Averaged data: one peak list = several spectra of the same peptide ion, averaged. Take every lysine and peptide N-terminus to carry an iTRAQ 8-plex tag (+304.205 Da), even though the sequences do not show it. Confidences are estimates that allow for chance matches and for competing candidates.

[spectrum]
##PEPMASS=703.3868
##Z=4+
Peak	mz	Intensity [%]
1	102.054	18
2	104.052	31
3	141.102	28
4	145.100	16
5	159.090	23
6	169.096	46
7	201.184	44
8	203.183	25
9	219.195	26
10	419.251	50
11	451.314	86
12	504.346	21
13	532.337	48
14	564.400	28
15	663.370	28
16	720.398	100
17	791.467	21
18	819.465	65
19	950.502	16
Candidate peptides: {"NLMGVMEGGSIPALSGLEDALK": "90%"}
Chemical formula: C108[13C]14H208N30[15N]2O38S2
Theoretical neutral mass: 2809.5179 Da
Explained intensity: 81%
Protein: Signal recognition particle subunit SRP54, chloroplastic (FFC, P37107)
Location: 504-525
Organism: Arabidopsis thaliana
Residues the ladder does not order: E7-A20
Fragment matches: 102.054 = Imm-E, 104.052 = Imm-M, 141.102 = internal PA-CO, 169.096 = internal PA, 419.251 = b1, 451.314 = y1, 504.346 = a2, 532.337 = b2, 564.400 = y2, 663.370 = b3, 720.398 = b4, 791.467 = a5, 819.465 = b5, 950.502 = b6

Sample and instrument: Source species: Arabidopsis thaliana. Fragmentation was done with HCD.